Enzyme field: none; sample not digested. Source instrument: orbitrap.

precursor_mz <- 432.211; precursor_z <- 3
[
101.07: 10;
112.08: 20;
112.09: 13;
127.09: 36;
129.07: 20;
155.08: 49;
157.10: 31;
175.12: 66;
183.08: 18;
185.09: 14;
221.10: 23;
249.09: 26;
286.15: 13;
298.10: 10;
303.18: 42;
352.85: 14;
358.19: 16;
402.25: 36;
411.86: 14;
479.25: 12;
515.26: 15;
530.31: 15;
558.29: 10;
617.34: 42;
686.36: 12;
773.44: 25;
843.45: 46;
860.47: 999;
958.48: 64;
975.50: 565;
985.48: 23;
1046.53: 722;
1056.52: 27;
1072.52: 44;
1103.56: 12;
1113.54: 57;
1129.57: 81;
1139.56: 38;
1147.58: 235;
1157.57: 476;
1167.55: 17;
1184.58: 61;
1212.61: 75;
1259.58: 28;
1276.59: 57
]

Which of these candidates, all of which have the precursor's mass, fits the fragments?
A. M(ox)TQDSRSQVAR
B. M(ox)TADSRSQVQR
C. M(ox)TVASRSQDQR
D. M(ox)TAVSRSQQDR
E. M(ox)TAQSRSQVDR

Which one? B, M(ox)TADSRSQVQR.

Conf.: 0.99
Peak annotations: 101.07 imm(Q), 112.09 imm(R-NH3), 175.12 y1, 185.09 b2-CH4SO, 221.10 a2, 249.09 b2, 286.15 y2-NH3, 303.18 y2, 402.25 y3, 479.25 y8-H2O++, 515.26 y9-NH3++, 530.31 y4, 617.34 y5, 773.44 y6, 843.45 y7-NH3, 860.47 y7, 958.48 y8-NH3, 975.50 y8, 1046.53 y9, 1056.52 b10-CH4SO, 1129.57 y10-H2O, 1147.58 y10